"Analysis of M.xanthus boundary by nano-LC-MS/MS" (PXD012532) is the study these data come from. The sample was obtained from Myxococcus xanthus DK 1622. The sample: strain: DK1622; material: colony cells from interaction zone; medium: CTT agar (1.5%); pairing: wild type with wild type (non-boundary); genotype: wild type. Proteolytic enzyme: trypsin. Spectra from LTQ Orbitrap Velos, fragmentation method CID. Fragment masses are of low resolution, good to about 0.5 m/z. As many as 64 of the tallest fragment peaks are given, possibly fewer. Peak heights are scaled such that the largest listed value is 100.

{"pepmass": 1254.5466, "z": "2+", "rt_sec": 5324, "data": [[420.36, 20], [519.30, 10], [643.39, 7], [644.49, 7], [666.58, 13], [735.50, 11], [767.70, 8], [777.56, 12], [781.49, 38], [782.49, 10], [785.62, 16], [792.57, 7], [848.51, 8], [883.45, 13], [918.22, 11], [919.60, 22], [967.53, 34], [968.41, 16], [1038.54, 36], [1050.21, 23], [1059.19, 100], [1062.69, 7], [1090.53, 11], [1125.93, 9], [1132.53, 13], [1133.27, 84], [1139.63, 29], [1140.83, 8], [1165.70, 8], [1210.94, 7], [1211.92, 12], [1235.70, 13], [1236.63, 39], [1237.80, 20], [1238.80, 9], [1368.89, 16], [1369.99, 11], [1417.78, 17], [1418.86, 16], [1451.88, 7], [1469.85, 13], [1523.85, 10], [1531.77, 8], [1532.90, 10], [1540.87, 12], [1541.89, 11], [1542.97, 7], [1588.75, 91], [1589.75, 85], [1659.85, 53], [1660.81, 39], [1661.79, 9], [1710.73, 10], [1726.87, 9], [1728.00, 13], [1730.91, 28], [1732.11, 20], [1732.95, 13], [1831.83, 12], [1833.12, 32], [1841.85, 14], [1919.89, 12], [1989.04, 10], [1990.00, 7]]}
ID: DQFPTSTAAGNYDTAWDFVGESK picked at isotope +1
Estimated confidence: 0.90
Other candidates: none found
Modifications: none
Theoretical neutral mass: 2506.0925 Da
Explained intensity: 70%
Backbone bonds with an ion: 15 of 22
Source protein: Lipoprotein (MXAN_7199, Q1CWB1)
Measured neutral mass: 2507.079 Da (M+1 peak)
Fragment assignments:
- y4, 420.36
- y5, 519.30
- y6, 666.58
- b7, 777.56
- y7, 781.49
- y7 isotope, 782.49
- b8, 848.51
- b9, 919.60
- y8, 967.53
- y8 isotope, 968.41
- y9, 1038.54
- y20-H2O²⁺, 1050.21
- y20²⁺, 1059.19
- a11, 1062.69
- b11, 1090.53
- y21²⁺, 1132.53
- y10, 1139.63
- y10 isotope, 1140.83
- b12-H2O, 1235.70
- b12-NH3 or y11-H2O, 1236.63
- y12, 1417.78
- y12 isotope, 1418.86
- b14-H2O, 1451.88
- b14, 1469.85
- y13, 1531.77
- b15, 1540.87
- b15 isotope, 1541.89
- y14, 1588.75
- y14 isotope, 1589.75
- y15, 1659.85
- y15 isotope, 1660.81
- b16, 1726.87
- y16, 1730.91
- y17, 1831.83
- b17, 1841.85
- b18, 1989.04
- b18 isotope, 1990.00